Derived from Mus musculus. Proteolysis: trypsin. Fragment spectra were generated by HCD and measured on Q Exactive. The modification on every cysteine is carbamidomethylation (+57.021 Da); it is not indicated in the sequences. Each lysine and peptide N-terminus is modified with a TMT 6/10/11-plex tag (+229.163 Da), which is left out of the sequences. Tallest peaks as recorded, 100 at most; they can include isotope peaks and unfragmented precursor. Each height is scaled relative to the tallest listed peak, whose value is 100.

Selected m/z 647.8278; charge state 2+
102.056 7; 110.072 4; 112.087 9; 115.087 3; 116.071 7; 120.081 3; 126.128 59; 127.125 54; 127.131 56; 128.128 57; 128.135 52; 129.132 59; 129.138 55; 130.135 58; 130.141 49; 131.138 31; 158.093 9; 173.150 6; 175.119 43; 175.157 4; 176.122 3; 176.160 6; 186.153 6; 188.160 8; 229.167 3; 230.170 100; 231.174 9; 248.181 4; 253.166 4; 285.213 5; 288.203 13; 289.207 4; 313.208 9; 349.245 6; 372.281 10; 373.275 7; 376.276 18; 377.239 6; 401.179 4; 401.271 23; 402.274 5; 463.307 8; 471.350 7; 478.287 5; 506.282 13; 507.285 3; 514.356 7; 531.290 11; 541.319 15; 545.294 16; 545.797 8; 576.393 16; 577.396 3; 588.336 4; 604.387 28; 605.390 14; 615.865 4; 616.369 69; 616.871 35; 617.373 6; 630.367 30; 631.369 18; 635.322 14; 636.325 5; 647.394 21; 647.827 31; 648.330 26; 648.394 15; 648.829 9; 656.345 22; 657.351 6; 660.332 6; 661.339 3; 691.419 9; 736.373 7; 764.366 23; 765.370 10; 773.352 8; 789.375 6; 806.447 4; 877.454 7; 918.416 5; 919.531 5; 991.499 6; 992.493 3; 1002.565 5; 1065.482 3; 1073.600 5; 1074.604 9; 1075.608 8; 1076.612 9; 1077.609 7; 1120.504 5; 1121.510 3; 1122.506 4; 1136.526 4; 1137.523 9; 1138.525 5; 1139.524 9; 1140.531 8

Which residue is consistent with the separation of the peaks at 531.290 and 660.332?
Observed 129.042, residue mass 129.043, matched to glutamate (E).

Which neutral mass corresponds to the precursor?
In daltons, 1293.641, from (m/z − 1.00728) × 2.

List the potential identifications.
FEEELNER
Reliability: secure

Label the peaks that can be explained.
- y1, 175.12
- y4, 531.29
- y5, 660.33
- y6, 789.38
- y7, 918.42
- b1, 377.24
- b2, 506.28
- b3, 635.32
- b4, 764.37
- b5, 877.45
- b6, 991.50
- y1-NH3, 158.09
- y3-NH3, 401.18
- a1, 349.25
- a2, 478.29
- a4, 736.37
- prec^2, 647.83
- immonium E, 102.06
- immonium R-NH3, 112.09
- immonium F, 120.08
- whole tag, 230.17
- reporter ion, 126.13
- reporter ion, 127.13
- reporter ion, 127.13
- reporter ion, 128.13
- reporter ion, 128.14
- reporter ion, 129.13
- reporter ion, 129.14
- reporter ion, 130.14
- reporter ion, 130.14
- reporter ion, 131.14
- y1 M+1, 176.12
- whole tag M+1, 231.17
- b2 M+1, 507.29
- b3 M+1, 636.33
- prec^2 M+1, 648.33
- prec^2 M+2, 648.83
- y5 M+1, 661.34
- b4 M+1, 765.37
- b6 M+1, 992.49

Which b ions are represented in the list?
b1, b2, b3, b4, b5 and b6.

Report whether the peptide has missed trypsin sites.
Missed cleavages: none.

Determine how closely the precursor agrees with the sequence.
With a calculated m/z of 647.8275, the error comes to +0.5 ppm.